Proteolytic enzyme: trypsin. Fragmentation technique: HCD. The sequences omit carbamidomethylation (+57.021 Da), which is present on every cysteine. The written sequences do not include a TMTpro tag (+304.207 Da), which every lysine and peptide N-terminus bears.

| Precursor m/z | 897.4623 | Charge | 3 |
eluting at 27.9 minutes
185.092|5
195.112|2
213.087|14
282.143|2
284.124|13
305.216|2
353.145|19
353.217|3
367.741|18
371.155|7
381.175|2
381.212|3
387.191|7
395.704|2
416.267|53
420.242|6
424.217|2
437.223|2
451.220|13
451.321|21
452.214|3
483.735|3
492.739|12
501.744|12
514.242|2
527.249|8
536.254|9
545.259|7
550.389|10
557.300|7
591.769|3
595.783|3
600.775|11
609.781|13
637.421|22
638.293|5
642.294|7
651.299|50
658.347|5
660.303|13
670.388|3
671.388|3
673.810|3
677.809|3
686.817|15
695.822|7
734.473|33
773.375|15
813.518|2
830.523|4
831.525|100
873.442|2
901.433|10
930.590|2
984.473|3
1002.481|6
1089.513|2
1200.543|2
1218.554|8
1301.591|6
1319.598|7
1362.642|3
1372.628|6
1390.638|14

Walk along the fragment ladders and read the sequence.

For precursor m/z 897.4623 and charge 3+: neutral mass 2689.365 Da.

y series (read from the C-terminus; start 19.018, water plus a proton):
y1 451.321: +432.303 = K(+304.21)
y2 550.389: +99.068 = V
y3 637.421: +87.032 = S
y4 734.473: +97.052 = P
y5 831.525: +97.052 = P
y6 930.590: +99.065 = V
End of the y ladder to MH+: 1759.78 = a stretch that the mass alone does not identify

Take a proton (1.007) as the start and read the b series from the N-terminus:
b1 420.242: +419.235 = D with the terminal +304.21
b2 557.300: +137.058 = H
b3 658.347: +101.047 = T
b4 773.375: +115.028 = D
b5 901.433: +128.058 = Q
b6 1002.481: +101.048 = T
b7 1089.513: +87.032 = S
b8 1218.554: +129.041 = E
b9 1319.598: +101.044 = T
b10 1390.638: +71.040 = A

From b 1390.638, y 930.590 and the neutral mass: 370.15 = a stretch that the mass alone does not identify

Reading, N- to C-terminus: DHTDQTSETA[370.15]VPPSVK (unresolved stretches are given as masses).

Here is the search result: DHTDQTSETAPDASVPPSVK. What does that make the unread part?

370.15: PDAS, 370.149 by calculation
Calculated mass 2689.369 Da; observed 2689.365 Da.

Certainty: 99%
Identified fragments: y5 = 831.525 | y5 2+ = 416.267 | b9-H2O 2+ = 651.299 | y4 = 734.473 | y3 = 637.421 | y1 = 451.321 | y4 2+ = 367.741 | b4 = 773.375 | b10-H2O 2+ = 686.817 | internal-PD = 213.087 | b10 = 1390.638 | internal-APD = 284.124 | b9 2+ = 660.303 | b5 2+ = 451.220 | b8 2+ = 609.781 | b6-H2O 2+ = 492.739 | b6 2+ = 501.744 | b8-H2O 2+ = 600.775 | y2 = 550.389 | b5 = 901.433 | b7-H2O 2+ = 536.254 | b8 = 1218.554 | b10 2+ = 695.822 | b9 = 1319.598 | b4 2+ = 387.191 | b2 = 557.300 | b7 2+ = 545.259 | internal-PDAS = 371.155 | b10-H2O = 1372.628 | b9-H2O = 1301.591 | b1 = 420.242 | b6 = 1002.481 | internal-PS = 185.092 | b3 = 658.347 | b6-H2O = 984.473 | internal-SVPP = 381.212 | a10 = 1362.642 | b8-H2O = 1200.543 | intact tag = 305.216 | y6 = 930.590 | b7 = 1089.513 | y5-H2O = 813.518 | internal-PP = 195.112 | internal-PPS = 282.143 | a5 = 873.442